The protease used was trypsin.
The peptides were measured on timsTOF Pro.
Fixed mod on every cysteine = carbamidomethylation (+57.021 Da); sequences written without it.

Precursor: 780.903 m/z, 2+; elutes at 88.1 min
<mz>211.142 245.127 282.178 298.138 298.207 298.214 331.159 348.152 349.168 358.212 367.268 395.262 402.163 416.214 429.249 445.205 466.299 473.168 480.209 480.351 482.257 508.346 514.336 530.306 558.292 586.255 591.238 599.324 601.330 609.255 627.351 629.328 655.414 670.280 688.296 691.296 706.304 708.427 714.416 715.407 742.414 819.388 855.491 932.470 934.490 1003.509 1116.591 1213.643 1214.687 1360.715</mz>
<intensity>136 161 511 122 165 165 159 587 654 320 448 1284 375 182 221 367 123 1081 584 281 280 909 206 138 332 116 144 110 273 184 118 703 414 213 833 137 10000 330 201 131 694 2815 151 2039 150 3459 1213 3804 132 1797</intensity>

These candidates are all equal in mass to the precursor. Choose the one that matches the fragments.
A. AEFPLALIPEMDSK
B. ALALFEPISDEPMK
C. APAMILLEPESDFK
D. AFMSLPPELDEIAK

The answer is A.

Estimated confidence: 99%
Assignments: 349.168 [y3], 480.209 [y4], 609.255 [y5], 706.304 [y6], 819.388 [y7], 932.470 [y8], 1003.509 [y9], 1116.591 [y10], 1213.643 [y11], 1360.715 [y12], 348.152 [b3], 445.205 [b4], 558.292 [b5], 629.328 [b6], 742.414 [b7], 855.491 [b8], 331.159 [y3-H2O], 591.238 [y5-H2O], 688.296 [y6-H2O], 601.330 [a6], 714.416 [a7], 211.142 [int PL], 245.127 [int FP], 282.178 [int PLA], 358.212 [int FPL], 395.262 [int PLAL], 429.249 [int FPLA], 473.168 [int PEMD], 508.346 [int PLALI]